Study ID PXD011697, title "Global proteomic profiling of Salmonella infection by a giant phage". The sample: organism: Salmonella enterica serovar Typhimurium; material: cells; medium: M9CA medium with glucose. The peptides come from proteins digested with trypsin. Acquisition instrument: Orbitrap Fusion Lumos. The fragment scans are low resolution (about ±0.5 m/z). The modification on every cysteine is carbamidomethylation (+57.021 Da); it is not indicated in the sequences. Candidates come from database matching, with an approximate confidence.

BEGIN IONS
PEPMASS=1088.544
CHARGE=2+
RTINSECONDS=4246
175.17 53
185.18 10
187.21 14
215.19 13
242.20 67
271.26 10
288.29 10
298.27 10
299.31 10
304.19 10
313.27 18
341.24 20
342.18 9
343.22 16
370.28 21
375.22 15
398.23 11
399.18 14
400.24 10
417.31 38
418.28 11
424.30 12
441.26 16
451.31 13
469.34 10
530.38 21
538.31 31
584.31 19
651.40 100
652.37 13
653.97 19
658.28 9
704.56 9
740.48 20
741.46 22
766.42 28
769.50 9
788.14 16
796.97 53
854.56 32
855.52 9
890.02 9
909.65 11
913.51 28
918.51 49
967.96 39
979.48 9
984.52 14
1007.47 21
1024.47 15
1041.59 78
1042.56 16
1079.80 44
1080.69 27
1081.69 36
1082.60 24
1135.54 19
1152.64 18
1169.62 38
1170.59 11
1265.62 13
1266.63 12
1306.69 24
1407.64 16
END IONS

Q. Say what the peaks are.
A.
| m/z | ion |
|---|---|
| 175.17 | y1 +R |
| 288.29 | y2 +L |
| 538.31 | y4 +SY |
| 651.40 | y5 +L |
| 766.42 | y6 +D |
| 913.51 | y7 +F |
| 984.52 | y8 +A |
| 1041.59 | y9 +G |
| 1169.62 | y10 +Q |
| 1306.69 | y11 +H |
| 653.97 | y11^2 |
| 1407.64 | y12 +T |
| 704.56 | y12^2 |
| 796.97 | y14^2 +GQ |
| 854.56 | y15^2 +D |
| 890.02 | y16^2 +A |
| 918.51 | y17^2 +G |
| 967.96 | y18^2 +V |
| 242.20 | b3 +AGI |
| 341.24 | b4 +V |
| 398.23 | b5 +G |
| 469.34 | b6 +A |
| 584.31 | b7 +D |
| 769.50 | b9 +GQ |
| 1007.47 | b11 +TH |
| 1135.54 | b12 +Q |
| 271.26 | y2-17 |
| 1152.64 | y10-17 |
| 313.27 | a4 |
| 370.28 | a5 |
| 441.26 | a6 |
| 741.46 | a9 |
| 979.48 | a11 |
| 451.31 | y3 or b6-18 |
| 1024.47 | y19^2 or y9-17 |
| 1079.80 | precursor-18^2 |
| 652.37 | y5 M+1 |
| 1042.56 | y9 M+1 |
| 1170.59 | y10 M+1 |

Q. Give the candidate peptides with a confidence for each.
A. AGIVGADGQTHQGAFDLSYLR - near certain, 99%